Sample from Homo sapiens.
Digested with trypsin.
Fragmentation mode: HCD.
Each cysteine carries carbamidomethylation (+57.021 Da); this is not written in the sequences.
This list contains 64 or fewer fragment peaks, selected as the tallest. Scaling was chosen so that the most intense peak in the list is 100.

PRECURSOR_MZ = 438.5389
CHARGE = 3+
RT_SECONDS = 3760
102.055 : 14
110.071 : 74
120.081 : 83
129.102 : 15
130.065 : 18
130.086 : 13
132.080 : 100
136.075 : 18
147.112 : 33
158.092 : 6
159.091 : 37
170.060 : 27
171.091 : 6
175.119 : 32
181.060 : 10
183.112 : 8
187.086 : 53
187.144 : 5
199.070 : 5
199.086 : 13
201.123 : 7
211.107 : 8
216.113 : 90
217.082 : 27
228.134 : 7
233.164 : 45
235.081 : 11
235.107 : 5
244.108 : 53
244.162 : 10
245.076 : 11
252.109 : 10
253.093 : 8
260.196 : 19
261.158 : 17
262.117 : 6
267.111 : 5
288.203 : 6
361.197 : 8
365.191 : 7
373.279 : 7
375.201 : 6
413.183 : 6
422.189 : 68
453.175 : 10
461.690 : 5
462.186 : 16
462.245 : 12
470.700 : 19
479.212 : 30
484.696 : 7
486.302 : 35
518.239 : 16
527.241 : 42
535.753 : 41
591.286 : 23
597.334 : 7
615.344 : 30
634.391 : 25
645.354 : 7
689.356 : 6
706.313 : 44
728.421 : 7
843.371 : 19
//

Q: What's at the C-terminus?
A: Arginine, i.e. R.

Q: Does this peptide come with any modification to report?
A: No.

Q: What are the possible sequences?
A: GWLNHDETWR
ID confidence: 0.99
Close rivals: nothing close

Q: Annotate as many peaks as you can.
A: imm. E at 102.055; imm. H at 110.071; y1-NH3 at 158.092; imm. W at 159.091; y1 at 175.119; a2 at 216.113; DE-CO internal at 217.082; LN internal at 228.134; b2 at 244.108; DE internal at 245.076; NH internal at 252.109; HD internal at 253.093; y2 at 361.197; LNH internal at 365.191; y6-H2O++ at 413.183; y6++ at 422.189; y3 at 462.245; y7-NH3++ at 470.700; y7++ at 479.212; y8-NH3++ at 527.241; y8++ at 535.753; y4 at 591.286; y5 at 706.313; y6 at 843.371

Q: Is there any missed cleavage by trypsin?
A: There are none.

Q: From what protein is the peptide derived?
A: DDB1- and CUL4-associated factor 12 (DCAF12, Q5T6F0), residues 399 to 408.

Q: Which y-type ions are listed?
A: y1, y2, y3, y4, y5, y6, y7 and y8.